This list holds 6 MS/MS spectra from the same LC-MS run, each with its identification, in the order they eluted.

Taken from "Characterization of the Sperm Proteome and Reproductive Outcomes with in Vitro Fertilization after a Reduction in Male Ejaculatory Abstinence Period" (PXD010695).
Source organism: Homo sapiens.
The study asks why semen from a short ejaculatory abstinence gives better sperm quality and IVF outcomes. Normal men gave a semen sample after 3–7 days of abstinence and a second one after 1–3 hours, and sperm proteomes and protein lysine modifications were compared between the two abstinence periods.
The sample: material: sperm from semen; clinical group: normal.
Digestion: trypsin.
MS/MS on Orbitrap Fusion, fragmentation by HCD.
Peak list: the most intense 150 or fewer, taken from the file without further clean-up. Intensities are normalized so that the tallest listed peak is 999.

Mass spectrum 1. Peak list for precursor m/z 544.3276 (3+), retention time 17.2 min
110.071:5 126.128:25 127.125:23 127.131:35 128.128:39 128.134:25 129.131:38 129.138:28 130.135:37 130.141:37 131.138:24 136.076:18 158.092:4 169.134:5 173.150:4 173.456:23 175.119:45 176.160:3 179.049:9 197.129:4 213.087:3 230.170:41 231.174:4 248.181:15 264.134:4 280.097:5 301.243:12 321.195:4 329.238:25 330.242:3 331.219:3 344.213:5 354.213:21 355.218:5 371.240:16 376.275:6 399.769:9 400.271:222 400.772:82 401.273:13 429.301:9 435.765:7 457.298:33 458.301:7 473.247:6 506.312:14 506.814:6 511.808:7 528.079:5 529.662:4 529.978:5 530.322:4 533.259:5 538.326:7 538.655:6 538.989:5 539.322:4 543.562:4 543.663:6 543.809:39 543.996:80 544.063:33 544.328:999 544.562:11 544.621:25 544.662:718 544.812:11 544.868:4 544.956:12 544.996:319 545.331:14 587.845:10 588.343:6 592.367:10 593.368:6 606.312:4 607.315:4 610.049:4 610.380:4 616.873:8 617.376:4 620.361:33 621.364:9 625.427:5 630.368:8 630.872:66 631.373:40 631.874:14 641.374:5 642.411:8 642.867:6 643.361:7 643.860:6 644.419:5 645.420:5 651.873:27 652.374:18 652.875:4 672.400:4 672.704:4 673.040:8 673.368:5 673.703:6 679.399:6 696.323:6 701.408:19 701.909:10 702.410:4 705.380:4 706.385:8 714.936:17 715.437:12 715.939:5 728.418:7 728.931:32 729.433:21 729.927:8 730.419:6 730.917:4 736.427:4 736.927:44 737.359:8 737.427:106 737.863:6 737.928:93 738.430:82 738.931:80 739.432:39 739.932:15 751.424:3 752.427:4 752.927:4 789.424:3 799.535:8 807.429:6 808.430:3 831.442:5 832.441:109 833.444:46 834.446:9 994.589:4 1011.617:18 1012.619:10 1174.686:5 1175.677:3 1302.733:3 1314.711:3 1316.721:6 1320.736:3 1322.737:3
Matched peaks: y1 (175.12), y3 (371.24), y5 (799.54), y5^2+ (400.27), y7 (1011.62), y7^2+ (506.31), y8 (1174.69), y8^2+ (587.85), y9 (1302.73), y9^2+ (651.87), b1 (329.24), b2 (457.30), b3 (620.36), b5 (832.44), b7^2+ (630.87), b8^2+ (679.40), b9^2+ (728.93), y1-NH3 (158.09), y3-NH3 (354.21), y7-NH3 (994.59), y9-H2O^2+ (642.87), y9-NH3^2+ (643.36), a1 (301.24), a2 (429.30), a3 (592.37), p-H2O^3+ (538.33), p^3+ (544.33), internal PV-CO (169.13), internal PV (197.13), internal PD (213.09), internal AK[TMT6plex]PV (625.43), internal PDAK[TMT6plex]P (738.43), immonium Y (136.08), intact tag (230.17), tag reporter (126.13), tag reporter (127.13), tag reporter (127.13), tag reporter (128.13), tag reporter (128.13), tag reporter (129.13), tag reporter (129.14), tag reporter (130.14), tag reporter (130.14), tag reporter (131.14), intact tag isotope (231.17), b1 isotope (330.24), y3-NH3 isotope (355.22), y5^2+ isotope (400.77), y5^2+ 2nd isotope (401.27), b2 isotope (458.30), y7^2+ isotope (506.81), p^3+ isotope (544.66), y8^2+ isotope (588.34), a3 isotope (593.37), b3 isotope (621.36), b7^2+ isotope (631.37), b7^2+ 2nd isotope (631.87), y9-NH3^2+ isotope (643.86), y9^2+ isotope (652.37), y9^2+ 2nd isotope (652.88), b9^2+ isotope (729.43), internal PDAK[TMT6plex]P isotope (739.43), b5 isotope (833.44), b5 2nd isotope (834.45), y7 isotope (1012.62)
Best candidate: [TMT6plex]-VQYPDAK[TMT6plex]PVR
Certainty: 0.99
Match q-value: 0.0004

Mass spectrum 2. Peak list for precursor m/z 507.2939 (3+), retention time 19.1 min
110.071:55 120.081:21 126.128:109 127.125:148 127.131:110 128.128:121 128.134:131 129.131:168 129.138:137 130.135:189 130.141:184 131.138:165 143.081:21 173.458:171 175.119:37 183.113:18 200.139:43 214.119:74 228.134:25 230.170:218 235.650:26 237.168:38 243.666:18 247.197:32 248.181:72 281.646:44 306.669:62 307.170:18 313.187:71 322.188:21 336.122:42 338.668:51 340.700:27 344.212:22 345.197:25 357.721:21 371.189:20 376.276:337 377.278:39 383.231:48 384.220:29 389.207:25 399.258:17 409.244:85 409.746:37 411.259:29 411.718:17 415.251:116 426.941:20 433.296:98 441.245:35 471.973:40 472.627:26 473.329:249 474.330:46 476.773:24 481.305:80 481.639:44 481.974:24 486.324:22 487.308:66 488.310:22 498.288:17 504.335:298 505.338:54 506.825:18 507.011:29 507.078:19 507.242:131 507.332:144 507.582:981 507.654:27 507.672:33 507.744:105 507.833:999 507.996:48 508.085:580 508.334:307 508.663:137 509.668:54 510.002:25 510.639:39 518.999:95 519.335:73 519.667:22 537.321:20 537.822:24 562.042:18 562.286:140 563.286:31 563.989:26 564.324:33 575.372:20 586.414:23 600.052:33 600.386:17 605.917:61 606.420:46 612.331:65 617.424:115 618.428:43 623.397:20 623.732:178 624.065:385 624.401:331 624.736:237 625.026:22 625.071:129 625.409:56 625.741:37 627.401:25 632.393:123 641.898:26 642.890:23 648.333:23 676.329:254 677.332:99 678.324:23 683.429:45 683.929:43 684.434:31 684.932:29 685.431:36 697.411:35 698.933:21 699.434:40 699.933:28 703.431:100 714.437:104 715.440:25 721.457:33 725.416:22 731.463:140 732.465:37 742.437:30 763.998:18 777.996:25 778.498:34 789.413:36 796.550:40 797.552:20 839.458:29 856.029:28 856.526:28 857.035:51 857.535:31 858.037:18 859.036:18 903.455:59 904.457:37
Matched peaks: y1 (376.28), y2 (504.34), y3 (617.42), y4 (731.46), b1 (344.21), b2 (415.25), b3 (562.29), b4 (676.33), b5 (789.41), b6 (903.46), y2-H2O (486.32), y2-NH3 (487.31), y4-NH3 (714.44), y4-NH3^2+ (357.72), b3-CH4SO (498.29), b4-CH4SO (612.33), b5-CH4SO (725.42), b6-CH4SO (839.46), a4 (648.33), intact tag (230.17), tag reporter (126.13), tag reporter (127.13), tag reporter (127.13), tag reporter (128.13), tag reporter (128.13), tag reporter (129.13), tag reporter (129.14), tag reporter (130.14), tag reporter (130.14), tag reporter (131.14), y1 isotope (377.28), y2-NH3 isotope (488.31), y2 isotope (505.34), b3 isotope (563.29), y3 isotope (618.43), b4 isotope (677.33), y4-NH3 isotope (715.44), y4 isotope (732.47), b6 isotope (904.46)
Best candidate: [TMT6plex]-NAM[Oxidation]NLNLQK[TMT6plex]
Certainty: 0.99
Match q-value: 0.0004

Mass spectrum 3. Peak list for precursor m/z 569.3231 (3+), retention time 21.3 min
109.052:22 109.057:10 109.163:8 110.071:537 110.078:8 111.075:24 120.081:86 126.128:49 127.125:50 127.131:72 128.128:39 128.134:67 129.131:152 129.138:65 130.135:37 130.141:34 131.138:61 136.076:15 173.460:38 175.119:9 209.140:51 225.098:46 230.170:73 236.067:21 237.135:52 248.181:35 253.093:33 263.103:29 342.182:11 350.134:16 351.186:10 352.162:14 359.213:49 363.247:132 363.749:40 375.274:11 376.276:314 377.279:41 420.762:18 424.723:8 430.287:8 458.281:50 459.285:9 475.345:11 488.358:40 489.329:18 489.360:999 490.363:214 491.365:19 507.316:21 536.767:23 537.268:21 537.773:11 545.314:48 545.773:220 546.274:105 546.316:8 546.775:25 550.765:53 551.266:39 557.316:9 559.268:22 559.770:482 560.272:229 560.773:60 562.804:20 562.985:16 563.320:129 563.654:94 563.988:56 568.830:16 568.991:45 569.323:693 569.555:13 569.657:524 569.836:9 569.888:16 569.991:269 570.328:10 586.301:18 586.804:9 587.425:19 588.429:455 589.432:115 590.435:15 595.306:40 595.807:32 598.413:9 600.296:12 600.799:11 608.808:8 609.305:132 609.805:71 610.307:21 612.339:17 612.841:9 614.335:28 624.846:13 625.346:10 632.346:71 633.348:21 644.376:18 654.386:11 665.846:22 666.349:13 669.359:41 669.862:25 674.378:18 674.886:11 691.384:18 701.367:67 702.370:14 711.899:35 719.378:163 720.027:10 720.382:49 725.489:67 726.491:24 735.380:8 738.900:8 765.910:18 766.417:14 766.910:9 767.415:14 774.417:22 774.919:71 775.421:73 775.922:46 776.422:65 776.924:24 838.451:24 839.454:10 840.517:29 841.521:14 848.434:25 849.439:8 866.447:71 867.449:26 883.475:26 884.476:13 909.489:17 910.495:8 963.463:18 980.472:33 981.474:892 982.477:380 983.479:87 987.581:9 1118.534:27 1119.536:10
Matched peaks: y1 (376.28), y2 (489.36), y3 (588.43), y4 (725.49), y4^2+ (363.25), y5 (840.52), y5^2+ (420.76), y6 (987.58), y9^2+ (624.85), y10^2+ (674.38), b1 (359.21), b2 (458.28), b3 (545.31), b4 (632.35), b5 (719.38), b6 (866.45), b7 (981.47), b8 (1118.53), b8^2+ (559.77), b9^2+ (609.31), b10^2+ (665.85), b4-H2O (614.34), b5-H2O (701.37), b6-H2O (848.43), b7-H2O (963.46), b8-H2O^2+ (550.77), b9-H2O^2+ (600.30), a2 (430.29), a5 (691.38), a6 (838.45), p-H2O^3+ (563.32), p^3+ (569.32), internal HV-CO (209.14), internal DH-CO (225.10), internal HV (237.14), internal DH (253.09), internal FD (263.10), internal SFD (350.13), internal DHV (352.16), immonium H (110.07), immonium F (120.08), intact tag (230.17), tag reporter (126.13), tag reporter (127.13), tag reporter (127.13), tag reporter (128.13), tag reporter (128.13), tag reporter (129.13), tag reporter (129.14), tag reporter (130.14), tag reporter (130.14), tag reporter (131.14), immonium H isotope (111.08), y4^2+ isotope (363.75), y1 isotope (377.28), b2 isotope (459.29), y2 isotope (490.36), y2 2nd isotope (491.37), b3 isotope (546.32), b8-H2O^2+ isotope (551.27), b8^2+ isotope (560.27), b8^2+ 2nd isotope (560.77), p-H2O^3+ isotope (563.65), p-H2O^3+ 2nd isotope (563.99), p^3+ isotope (569.66), p^3+ 2nd isotope (569.99), p^3+ 3rd isotope (570.33), y3 isotope (589.43), y3 2nd isotope (590.44), b9-H2O^2+ isotope (600.80), b9^2+ isotope (609.81), b9^2+ 2nd isotope (610.31), y9^2+ isotope (625.35), b4 isotope (633.35), b10^2+ isotope (666.35), b5-H2O isotope (702.37), b5 isotope (720.38), y4 isotope (726.49), a6 isotope (839.45), y5 isotope (841.52), b6-H2O isotope (849.44), b6 isotope (867.45), b7 isotope (982.48), b7 2nd isotope (983.48), b8 isotope (1119.54)
Best candidate: [TMT6plex]-EVSSSFDHVIK[TMT6plex]
Certainty: 0.99
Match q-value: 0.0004

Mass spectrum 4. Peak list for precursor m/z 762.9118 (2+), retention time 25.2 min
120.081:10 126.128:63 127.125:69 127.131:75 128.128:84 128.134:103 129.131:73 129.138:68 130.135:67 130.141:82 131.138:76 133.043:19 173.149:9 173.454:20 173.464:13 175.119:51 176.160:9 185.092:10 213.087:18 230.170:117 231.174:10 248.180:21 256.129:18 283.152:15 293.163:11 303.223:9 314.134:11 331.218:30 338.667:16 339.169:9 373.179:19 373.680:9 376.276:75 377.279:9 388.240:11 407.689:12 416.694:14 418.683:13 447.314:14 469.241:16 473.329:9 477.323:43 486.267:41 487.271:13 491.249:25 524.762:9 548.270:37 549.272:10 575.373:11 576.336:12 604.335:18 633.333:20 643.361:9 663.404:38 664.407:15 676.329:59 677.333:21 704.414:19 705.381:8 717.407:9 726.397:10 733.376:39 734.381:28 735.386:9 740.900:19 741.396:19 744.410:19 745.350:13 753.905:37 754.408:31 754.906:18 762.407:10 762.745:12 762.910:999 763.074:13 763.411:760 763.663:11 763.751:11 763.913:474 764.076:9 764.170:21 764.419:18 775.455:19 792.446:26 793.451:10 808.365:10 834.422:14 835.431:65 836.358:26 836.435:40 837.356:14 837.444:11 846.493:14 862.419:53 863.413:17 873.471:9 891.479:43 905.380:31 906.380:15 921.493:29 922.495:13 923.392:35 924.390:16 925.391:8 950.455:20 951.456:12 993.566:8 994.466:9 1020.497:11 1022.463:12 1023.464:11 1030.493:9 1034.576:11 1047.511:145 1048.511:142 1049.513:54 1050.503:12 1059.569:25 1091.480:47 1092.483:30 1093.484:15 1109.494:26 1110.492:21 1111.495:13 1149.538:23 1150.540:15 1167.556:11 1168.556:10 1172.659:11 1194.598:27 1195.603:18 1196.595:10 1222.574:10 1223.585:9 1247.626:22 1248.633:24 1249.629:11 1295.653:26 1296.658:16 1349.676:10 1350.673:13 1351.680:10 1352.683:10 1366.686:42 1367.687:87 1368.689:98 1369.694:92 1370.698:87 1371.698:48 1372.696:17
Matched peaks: y1 (376.28), y2 (477.32), y3 (663.40), y4 (792.45), y5 (921.49), y6 (1034.58), y7 (1194.60), b1 (331.22), b2 (491.25), b3 (604.34), b4 (733.38), b5 (862.42), b7 (1149.54), b6-H2O (1030.49), a1 (303.22), a3 (576.34), a4 (705.38), a5 (834.42), p-H2O^2+ (753.91), p^2+ (762.91), immonium C(cam) (133.04), intact tag (230.17), tag reporter (126.13), tag reporter (127.13), tag reporter (127.13), tag reporter (128.13), tag reporter (128.13), tag reporter (129.13), tag reporter (129.14), tag reporter (130.14), tag reporter (130.14), tag reporter (131.14), intact tag isotope (231.17), y1 isotope (377.28), y3 isotope (664.41), b4 isotope (734.38), b4 2nd isotope (735.39), p-H2O^2+ isotope (754.41), p-H2O^2+ 2nd isotope (754.91), p^2+ isotope (763.41), p^2+ 2nd isotope (763.91), p^2+ 3rd isotope (764.42), y4 isotope (793.45), y5 isotope (922.50), b7 isotope (1150.54), y7 isotope (1195.60)
Best candidate: [TMT6plex]-TC[Carbamidomethyl]LEEWTK[TMT6plex]
Certainty: 0.99
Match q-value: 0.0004

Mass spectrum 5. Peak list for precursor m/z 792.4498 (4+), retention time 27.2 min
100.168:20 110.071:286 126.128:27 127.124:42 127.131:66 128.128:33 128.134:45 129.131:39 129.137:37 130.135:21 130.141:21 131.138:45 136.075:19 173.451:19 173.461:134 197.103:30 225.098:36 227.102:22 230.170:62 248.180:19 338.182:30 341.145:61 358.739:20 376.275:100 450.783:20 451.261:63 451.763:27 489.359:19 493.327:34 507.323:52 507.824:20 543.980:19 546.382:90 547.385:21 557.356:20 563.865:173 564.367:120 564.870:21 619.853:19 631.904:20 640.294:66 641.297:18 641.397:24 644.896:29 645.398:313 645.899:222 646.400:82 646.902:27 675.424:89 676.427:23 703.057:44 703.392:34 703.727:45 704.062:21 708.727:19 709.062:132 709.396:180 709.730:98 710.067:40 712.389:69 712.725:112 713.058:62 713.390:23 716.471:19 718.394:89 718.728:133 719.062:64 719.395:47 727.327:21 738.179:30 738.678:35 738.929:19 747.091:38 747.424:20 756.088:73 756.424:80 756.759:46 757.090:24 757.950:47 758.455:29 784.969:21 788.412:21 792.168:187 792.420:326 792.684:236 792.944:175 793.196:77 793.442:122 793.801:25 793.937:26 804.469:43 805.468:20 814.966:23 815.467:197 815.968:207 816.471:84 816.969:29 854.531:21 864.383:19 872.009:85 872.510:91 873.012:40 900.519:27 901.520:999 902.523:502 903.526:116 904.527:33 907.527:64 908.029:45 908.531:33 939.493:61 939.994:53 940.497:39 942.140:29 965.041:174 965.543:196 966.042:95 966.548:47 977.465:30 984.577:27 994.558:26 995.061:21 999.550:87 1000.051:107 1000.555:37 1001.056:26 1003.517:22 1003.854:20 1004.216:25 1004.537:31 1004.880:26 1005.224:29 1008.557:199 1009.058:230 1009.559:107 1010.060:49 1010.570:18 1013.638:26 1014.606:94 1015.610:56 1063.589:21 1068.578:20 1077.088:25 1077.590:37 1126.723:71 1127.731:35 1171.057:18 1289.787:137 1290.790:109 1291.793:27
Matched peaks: y1 (376.28), y2 (489.36), y3 (546.38), y4 (675.42), y5 (804.47), y6 (901.52), y6^2+ (451.26), y7 (1014.61), y9^2+ (619.85), y15^2+ (939.49), b2 (716.47), b2^2+ (358.74), b4^2+ (450.78), b5 (1013.64), b5^2+ (507.32), b6 (1126.72), b6^2+ (563.87), b7 (1289.79), b7^2+ (645.40), b9^2+ (757.95), b10^2+ (815.47), b11^2+ (872.01), b12^2+ (907.53), b13^2+ (965.04), b14^2+ (1008.56), b15^2+ (1077.09), b15^3+ (718.39), b16^3+ (756.09), b14-H2O^2+ (999.55), b15-NH3^2+ (1068.58), internal SH-CO (197.10), internal SH (225.10), internal PE (227.10), internal SHL (338.18), internal PQD (341.15), internal PQDLAD (640.29), immonium H (110.07), immonium Y (136.08), intact tag (230.17), tag reporter (126.13), tag reporter (127.12), tag reporter (127.13), tag reporter (128.13), tag reporter (128.13), tag reporter (129.13), tag reporter (129.14), tag reporter (130.14), tag reporter (130.14), tag reporter (131.14), y6^2+ isotope (451.76), b5^2+ isotope (507.82), y3 isotope (547.39), b6^2+ isotope (564.37), b6^2+ 2nd isotope (564.87), internal PQDLAD isotope (641.30), b7^2+ isotope (645.90), b7^2+ 2nd isotope (646.40), b7^2+ 3rd isotope (646.90), y4 isotope (676.43), b15^3+ isotope (718.73), b15^3+ 2nd isotope (719.06), b15^3+ 3rd isotope (719.40), b16^3+ isotope (756.42), b16^3+ 2nd isotope (756.76), b16^3+ 3rd isotope (757.09), b9^2+ isotope (758.46), y5 isotope (805.47), b10^2+ isotope (815.97), b10^2+ 2nd isotope (816.47), b10^2+ 3rd isotope (816.97), b11^2+ isotope (872.51), b11^2+ 2nd isotope (873.01), y6 isotope (902.52), y6 2nd isotope (903.53), y6 3rd isotope (904.53), b12^2+ isotope (908.03), b12^2+ 2nd isotope (908.53), y15^2+ isotope (939.99), y15^2+ 2nd isotope (940.50), b13^2+ isotope (965.54), b13^2+ 2nd isotope (966.04), b13^2+ 3rd isotope (966.55), b14-H2O^2+ isotope (1000.05), b14-H2O^2+ 2nd isotope (1000.56), b14-H2O^2+ 3rd isotope (1001.06), b14^2+ isotope (1009.06), b14^2+ 2nd isotope (1009.56), b14^2+ 3rd isotope (1010.06), y7 isotope (1015.61), b15^2+ isotope (1077.59), b6 isotope (1127.73), b7 isotope (1290.79), b7 2nd isotope (1291.79)
Best candidate: [TMT6plex]-EK[TMT6plex]PSILYPQDLADSHLPEEGLK[TMT6plex]
Certainty: 0.98
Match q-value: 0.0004

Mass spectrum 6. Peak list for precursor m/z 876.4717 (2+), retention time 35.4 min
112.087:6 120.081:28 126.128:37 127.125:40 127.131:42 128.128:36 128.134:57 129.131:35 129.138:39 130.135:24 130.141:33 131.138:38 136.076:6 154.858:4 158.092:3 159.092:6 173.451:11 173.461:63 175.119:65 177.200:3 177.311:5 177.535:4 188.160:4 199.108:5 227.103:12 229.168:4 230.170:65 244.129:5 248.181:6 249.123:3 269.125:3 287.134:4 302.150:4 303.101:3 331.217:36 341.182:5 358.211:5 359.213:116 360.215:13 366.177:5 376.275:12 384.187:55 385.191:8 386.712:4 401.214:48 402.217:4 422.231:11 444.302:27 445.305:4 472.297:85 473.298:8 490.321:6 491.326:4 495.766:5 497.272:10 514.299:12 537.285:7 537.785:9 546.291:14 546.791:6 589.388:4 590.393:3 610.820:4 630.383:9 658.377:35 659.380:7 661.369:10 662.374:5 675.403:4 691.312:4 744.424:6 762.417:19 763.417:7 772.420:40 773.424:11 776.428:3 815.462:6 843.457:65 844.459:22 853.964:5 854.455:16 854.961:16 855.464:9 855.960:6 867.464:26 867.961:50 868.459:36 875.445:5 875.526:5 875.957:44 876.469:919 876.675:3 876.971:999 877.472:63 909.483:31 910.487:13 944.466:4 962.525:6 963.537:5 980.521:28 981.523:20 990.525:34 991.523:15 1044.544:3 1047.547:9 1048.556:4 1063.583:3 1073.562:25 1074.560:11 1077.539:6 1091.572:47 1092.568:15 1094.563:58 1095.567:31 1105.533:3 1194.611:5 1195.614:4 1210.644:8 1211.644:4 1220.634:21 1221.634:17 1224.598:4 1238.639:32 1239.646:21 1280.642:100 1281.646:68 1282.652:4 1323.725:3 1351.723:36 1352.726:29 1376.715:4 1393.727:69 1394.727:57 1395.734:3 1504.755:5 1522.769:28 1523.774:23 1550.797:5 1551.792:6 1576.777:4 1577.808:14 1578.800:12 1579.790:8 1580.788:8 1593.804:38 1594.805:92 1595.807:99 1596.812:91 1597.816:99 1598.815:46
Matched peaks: y1 (175.12), y3 (401.21), y4 (514.30), y5 (661.37), y6 (762.42), y7 (909.48), y8 (980.52), y9 (1094.56), y10 (1280.64), y11 (1393.73), b1 (359.21), b2 (472.30), b3 (658.38), b4 (772.42), b5 (843.46), b6 (990.53), b7 (1091.57), b8 (1238.64), b9 (1351.72), b11 (1577.81), y1-NH3 (158.09), y2-NH3 (287.13), y3-NH3 (384.19), y4-NH3 (497.27), y9-NH3 (1077.54), b7-H2O (1073.56), b8-H2O (1220.63), a1 (331.22), a2 (444.30), a3 (630.38), a4 (744.42), a5 (815.46), a6 (962.53), a7 (1063.58), a8 (1210.64), a9 (1323.73), p-H2O^2+ (867.46), p-NH3^2+ (867.96), p^2+ (876.47), internal PE-CO (199.11), internal PE (227.10), internal FT (249.12), internal FLP (358.21), immonium R-NH3 (112.09), immonium F (120.08), immonium W (159.09), intact tag (230.17), tag reporter (126.13), tag reporter (127.13), tag reporter (127.13), tag reporter (128.13), tag reporter (128.13), tag reporter (129.13), tag reporter (129.14), tag reporter (130.14), tag reporter (130.14), tag reporter (131.14), b1 isotope (360.22), y3-NH3 isotope (385.19), y3 isotope (402.22), a2 isotope (445.31), b2 isotope (473.30), b3 isotope (659.38), y5 isotope (662.37), y6 isotope (763.42), b4 isotope (773.42), b5 isotope (844.46), p-NH3^2+ isotope (868.46), p^2+ isotope (876.97), p^2+ 2nd isotope (877.47), y7 isotope (910.49), a6 isotope (963.54), y8 isotope (981.52), b6 isotope (991.52), b7-H2O isotope (1074.56), b7 isotope (1092.57), y9 isotope (1095.57), a8 isotope (1211.64), b8-H2O isotope (1221.63), b8 isotope (1239.65), y10 isotope (1281.65), y10 2nd isotope (1282.65), b9 isotope (1352.73), y11 isotope (1394.73), y11 2nd isotope (1395.73), b11 isotope (1578.80), b11 2nd isotope (1579.79), b11 3rd isotope (1580.79)
Best candidate: [TMT6plex]-EIWNAFTFLPER
Certainty: 0.99
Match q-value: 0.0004